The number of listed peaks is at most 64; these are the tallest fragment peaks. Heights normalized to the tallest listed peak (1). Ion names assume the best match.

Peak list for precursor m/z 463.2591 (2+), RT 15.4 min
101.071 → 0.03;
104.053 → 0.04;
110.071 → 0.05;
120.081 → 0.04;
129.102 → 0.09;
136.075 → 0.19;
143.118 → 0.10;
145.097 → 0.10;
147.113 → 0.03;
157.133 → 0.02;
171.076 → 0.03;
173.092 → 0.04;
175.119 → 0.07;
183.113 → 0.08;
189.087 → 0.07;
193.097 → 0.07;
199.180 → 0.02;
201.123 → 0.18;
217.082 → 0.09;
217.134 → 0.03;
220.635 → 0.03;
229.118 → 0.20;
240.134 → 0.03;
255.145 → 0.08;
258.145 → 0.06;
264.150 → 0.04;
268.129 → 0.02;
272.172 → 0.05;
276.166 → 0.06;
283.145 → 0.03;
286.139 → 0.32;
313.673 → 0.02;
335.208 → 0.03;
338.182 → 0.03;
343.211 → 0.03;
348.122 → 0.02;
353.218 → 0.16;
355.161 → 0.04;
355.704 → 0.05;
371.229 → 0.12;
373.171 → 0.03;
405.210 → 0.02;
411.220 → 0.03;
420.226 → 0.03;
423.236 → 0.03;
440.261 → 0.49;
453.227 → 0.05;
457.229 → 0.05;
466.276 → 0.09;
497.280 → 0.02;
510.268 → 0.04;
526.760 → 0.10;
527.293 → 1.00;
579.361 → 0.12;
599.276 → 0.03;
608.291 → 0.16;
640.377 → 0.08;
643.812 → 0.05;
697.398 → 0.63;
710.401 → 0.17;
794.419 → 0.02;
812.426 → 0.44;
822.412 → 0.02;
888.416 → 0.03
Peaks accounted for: y1 = 175.119; y2 = 272.172; y3 = 343.211; y4 = 440.261; y4²⁺ = 220.635; y5 = 527.293; y5²⁺ = 264.150; y6 = 640.377; y7 = 697.398; y8 = 812.426; b2 = 229.118; b3 = 286.139; y2-NH3 = 255.145; y4-NH3 = 423.236; y5-NH3 = 510.268; y8-H2O = 794.419; b3-H2O = 268.129; a2 = 201.123; a3 = 258.145; internal DGIS = 373.171
Assignment: LDGISPAPR 99%
Theoretical neutral mass: 924.5029 Da
Share of listed intensity explained: 59%
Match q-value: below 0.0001
From protein: Chaperone protein DnaK (dnaK, B2UKV6)
Protein's organism: Akkermansia muciniphila
Measured neutral mass: 924.504 Da

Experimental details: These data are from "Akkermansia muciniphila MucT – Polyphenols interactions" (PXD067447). Organism(s): Akkermansia muciniphila ATCC BAA-835. Recorded for this sample: strain: MucT (ATCC BAA-835); material: cells; medium: basal medium; treatment: vehicle control; time: 21 h. Enzymatic digestion was performed using trypsin. Spectra were acquired by HCD fragmentation; the instrument was Orbitrap Exploris 480.